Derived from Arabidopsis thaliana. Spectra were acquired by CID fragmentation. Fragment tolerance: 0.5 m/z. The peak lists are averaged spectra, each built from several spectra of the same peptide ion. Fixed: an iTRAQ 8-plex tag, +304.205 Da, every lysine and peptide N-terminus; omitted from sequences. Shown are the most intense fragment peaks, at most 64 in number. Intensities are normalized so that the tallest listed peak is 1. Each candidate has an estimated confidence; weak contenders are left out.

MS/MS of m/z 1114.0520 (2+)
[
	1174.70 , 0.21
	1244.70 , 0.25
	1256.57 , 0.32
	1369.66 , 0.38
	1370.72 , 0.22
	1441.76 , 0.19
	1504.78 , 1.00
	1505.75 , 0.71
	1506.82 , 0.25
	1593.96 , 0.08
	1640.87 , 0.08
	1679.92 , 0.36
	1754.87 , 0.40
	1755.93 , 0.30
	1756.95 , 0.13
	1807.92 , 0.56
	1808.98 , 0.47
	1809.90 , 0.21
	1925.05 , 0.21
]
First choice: DESSPYAAMLAAQDVAQR, 90%
Mods: only the fixed ones
Formula: C87[13C]7H151N26[15N]O33S
Calculated mass: 2226.0894 Da
Annotated peaks: y12 = 1244.70, b9 = 1256.57, b10 = 1369.66, b10 13C = 1370.72, y14 = 1504.78, y14 13C = 1505.75, b14 = 1754.87, b14 13C = 1755.93, y17 = 1807.92, y17 13C = 1808.98, b16 = 1925.05